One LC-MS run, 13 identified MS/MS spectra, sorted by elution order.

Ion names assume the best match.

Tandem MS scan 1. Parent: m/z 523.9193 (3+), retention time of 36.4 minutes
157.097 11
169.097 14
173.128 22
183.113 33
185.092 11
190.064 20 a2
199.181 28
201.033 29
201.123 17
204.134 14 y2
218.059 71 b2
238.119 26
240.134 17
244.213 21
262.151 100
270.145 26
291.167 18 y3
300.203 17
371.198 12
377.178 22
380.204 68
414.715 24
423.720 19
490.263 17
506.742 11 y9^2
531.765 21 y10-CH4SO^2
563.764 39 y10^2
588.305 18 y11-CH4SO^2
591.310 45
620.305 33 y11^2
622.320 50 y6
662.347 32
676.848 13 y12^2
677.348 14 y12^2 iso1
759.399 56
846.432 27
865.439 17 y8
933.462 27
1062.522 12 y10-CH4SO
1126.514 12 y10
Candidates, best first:
#1 GC[Carbamidomethyl]IINM[Oxidation]DKPYASGK: confident, 99%
Chemical formula: C66H108N18O22S2
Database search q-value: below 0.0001

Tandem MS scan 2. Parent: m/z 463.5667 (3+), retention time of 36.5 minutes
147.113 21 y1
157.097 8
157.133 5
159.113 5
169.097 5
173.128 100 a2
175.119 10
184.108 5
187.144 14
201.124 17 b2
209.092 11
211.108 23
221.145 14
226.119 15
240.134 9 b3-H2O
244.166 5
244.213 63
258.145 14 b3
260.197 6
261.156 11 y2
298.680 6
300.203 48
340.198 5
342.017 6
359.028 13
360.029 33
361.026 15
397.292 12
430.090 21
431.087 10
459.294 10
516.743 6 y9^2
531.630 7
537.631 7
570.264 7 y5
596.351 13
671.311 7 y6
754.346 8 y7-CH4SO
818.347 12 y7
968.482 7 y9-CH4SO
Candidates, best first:
#1 SIGVTIM[Oxidation]THGDNK: confident, 99%
Chemical formula: C57H97N17O21S
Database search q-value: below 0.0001

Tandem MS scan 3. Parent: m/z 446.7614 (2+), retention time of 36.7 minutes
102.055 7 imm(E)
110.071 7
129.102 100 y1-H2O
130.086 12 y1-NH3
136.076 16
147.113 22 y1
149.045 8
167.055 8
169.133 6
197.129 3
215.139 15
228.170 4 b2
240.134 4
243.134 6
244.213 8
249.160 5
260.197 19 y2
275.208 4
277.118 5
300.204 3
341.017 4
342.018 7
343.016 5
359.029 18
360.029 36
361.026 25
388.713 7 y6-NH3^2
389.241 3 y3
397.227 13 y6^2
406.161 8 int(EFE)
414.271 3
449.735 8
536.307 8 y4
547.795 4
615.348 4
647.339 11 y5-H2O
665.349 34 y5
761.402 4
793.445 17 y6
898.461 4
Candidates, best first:
#1 VKEFELK: confident, 99%
Chemical formula: C42H69N9O12
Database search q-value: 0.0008

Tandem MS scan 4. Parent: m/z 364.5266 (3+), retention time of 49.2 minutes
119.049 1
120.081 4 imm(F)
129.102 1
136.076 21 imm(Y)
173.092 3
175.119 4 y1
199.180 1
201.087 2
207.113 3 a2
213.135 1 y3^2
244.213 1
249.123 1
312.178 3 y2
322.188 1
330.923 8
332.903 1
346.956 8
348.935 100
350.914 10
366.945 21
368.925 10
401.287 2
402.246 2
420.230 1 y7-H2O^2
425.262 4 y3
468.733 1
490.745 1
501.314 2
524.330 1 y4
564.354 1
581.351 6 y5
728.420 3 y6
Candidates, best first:
#1 YAEFGVLHR: confident, 99%
Chemical formula: C51H74N14O13
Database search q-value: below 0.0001

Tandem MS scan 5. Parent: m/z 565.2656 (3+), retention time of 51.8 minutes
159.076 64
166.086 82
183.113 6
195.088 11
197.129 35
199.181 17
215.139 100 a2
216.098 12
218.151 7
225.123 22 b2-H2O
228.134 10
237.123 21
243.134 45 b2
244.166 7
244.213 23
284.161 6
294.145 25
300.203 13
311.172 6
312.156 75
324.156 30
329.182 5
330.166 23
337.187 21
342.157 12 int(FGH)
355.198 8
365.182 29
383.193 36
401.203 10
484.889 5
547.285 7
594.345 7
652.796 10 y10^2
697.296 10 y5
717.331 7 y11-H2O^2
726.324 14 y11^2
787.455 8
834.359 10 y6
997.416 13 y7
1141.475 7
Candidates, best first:
#1 EIFGHIYHNEC[Carbamidomethyl]FK: probable, 90%
Chemical formula: C78H108N20O21S
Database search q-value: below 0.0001

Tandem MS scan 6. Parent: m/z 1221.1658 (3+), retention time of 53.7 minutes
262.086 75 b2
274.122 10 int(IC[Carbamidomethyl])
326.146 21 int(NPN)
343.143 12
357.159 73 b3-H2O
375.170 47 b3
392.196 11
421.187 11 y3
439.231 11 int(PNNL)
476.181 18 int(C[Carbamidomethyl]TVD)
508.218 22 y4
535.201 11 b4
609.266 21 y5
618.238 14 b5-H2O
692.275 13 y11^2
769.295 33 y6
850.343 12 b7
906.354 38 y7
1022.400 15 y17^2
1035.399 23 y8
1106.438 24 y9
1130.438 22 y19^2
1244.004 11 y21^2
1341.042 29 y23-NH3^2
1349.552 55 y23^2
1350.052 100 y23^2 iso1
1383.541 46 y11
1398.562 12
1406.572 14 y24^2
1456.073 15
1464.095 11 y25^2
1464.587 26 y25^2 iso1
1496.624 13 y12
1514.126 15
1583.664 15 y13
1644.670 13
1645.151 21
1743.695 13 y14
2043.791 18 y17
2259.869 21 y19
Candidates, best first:
#1 C[Carbamidomethyl]TIC[Carbamidomethyl]TVDNPNNLSEGNEC[Carbamidomethyl]SIYNAEHC[Carbamidomethyl]TSC[Carbamidomethyl]NK: confident, 99%
Chemical formula: C143H225N45O58S5
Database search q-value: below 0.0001

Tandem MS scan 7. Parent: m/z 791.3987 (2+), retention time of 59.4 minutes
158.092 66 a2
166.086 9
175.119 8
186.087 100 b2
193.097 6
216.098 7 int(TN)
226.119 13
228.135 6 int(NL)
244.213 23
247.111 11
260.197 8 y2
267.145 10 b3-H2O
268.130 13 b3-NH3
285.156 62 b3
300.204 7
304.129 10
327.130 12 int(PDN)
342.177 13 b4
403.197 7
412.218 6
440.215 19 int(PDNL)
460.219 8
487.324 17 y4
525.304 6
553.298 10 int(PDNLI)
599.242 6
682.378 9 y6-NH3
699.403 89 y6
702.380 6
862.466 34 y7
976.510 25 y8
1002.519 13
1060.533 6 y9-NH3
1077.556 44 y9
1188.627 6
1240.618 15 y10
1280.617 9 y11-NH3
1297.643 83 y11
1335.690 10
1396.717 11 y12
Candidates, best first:
#1 NAVGYTNYPDNLIK: confident, 99%
Chemical formula: C71H108N18O23
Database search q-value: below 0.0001

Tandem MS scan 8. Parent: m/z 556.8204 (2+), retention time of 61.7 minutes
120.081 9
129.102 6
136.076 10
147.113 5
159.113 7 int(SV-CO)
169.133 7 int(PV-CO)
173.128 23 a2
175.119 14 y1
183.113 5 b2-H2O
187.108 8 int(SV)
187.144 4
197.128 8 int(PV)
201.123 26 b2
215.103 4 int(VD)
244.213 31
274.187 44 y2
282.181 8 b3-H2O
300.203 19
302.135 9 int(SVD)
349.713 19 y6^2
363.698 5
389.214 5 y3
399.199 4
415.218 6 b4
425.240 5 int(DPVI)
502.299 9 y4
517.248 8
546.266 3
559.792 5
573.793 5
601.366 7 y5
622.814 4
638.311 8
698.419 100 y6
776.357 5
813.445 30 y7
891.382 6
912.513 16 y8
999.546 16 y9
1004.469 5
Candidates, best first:
#1 LSVDPVIDVR: confident, 99%
Chemical formula: C49H85N13O16
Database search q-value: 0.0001
Probable second peptide in the scan: NPTIIQLDTEFHDK (3+), giving 147.113 [y1] | 399.199 [y3] | 546.266 [y4] | 776.357 [y6] | 891.382 [y7] | 1004.469 [y8]

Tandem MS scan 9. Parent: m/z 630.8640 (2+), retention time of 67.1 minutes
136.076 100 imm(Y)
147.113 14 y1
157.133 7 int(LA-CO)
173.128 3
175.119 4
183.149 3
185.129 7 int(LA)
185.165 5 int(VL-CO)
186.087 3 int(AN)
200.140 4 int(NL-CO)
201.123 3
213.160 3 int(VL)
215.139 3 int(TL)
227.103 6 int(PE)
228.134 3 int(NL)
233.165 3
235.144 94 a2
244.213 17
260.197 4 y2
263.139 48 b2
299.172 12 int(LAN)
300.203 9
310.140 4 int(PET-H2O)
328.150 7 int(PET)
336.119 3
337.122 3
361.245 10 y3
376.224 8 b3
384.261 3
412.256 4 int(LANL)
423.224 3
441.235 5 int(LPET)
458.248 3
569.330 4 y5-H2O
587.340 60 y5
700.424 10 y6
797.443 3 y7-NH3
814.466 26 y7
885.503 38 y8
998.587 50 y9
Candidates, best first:
#1 YVLANLPETLK: confident, 99%
Chemical formula: C59H97N13O17
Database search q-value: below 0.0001

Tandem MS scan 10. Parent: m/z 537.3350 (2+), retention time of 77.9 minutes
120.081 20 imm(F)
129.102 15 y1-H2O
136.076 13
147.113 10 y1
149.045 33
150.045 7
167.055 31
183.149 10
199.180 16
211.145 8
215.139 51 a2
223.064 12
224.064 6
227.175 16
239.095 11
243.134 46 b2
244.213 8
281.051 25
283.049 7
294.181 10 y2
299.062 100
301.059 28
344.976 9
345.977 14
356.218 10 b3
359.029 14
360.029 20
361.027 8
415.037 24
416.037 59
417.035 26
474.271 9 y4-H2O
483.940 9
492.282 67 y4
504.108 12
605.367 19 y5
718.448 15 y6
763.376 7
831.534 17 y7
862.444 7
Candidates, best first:
#1 LEIIIPTFK: confident, 99%
Chemical formula: C53H88N10O13
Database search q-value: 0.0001

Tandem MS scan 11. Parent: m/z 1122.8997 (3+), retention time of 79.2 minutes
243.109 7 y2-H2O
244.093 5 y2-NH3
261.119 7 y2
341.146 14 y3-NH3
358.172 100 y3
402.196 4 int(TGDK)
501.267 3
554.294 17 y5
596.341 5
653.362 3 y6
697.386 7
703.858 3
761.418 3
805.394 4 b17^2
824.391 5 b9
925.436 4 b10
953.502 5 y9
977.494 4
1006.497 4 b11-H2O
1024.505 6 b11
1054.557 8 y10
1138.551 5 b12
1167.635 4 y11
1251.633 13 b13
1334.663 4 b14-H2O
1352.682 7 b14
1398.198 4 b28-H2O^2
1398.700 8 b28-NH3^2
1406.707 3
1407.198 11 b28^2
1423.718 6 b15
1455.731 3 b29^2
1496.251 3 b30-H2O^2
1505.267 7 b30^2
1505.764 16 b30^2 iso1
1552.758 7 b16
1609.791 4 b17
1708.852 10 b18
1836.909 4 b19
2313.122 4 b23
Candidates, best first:
#1 DGSSGGIIHTVNITAEGVQSEFITGDKVPVPQN: confident, 99%
Chemical formula: C145H232N40O52
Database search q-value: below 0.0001

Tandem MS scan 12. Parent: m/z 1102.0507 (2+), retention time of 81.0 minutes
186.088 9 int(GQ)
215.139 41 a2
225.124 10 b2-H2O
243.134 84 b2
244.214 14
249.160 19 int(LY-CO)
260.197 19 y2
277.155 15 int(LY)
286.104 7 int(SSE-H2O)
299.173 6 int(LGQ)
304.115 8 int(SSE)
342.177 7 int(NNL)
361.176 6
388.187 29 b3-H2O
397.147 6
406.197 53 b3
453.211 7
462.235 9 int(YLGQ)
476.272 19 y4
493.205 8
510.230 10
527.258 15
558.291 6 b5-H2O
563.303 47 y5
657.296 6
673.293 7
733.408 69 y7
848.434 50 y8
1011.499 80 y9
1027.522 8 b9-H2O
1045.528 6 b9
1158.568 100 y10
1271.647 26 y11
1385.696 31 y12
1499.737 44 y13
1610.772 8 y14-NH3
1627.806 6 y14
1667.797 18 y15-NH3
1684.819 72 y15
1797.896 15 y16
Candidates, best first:
#1 ELYLGQNNLFYDGISSEIK: confident, 99%
Chemical formula: C100H151N23O33
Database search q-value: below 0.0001

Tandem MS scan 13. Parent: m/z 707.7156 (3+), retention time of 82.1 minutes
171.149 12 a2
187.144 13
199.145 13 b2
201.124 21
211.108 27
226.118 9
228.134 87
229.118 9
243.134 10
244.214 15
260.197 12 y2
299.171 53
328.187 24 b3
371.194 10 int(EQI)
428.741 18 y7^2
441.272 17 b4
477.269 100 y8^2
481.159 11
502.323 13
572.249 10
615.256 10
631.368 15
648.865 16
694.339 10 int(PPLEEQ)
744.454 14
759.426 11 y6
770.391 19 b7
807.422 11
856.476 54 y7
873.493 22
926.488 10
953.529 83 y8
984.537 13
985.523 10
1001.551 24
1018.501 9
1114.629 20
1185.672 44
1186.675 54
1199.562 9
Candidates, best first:
#1 VVEIVDDLGDIPPLEEQIK: probable, 90%
Chemical formula: C95H157N21O33
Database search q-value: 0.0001
Probable second peptide in the scan: VQALQEIEEIIK (2+), giving 228.134 [b2] | 299.171 [b3] | 502.323 [y4] | 631.368 [y5] | 744.454 [y6] | 873.493 [y7] | 1001.551 [y8] | 1114.629 [y9] | 1185.672 [y10]

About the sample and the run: The sample was obtained from Entamoeba histolytica HM-1:IMSS. Sample conditions: strain: HM-1:IMSS; material: trophozoites; genotype: HA-EhRacM overexpression; treatment: DSP crosslinking; medium: BIS medium; extract: anti-HA co-immunoprecipitation eluate. Proteins were proteolysed with trypsin. The experiment used Orbitrap Fusion Lumos as its mass spectrometer.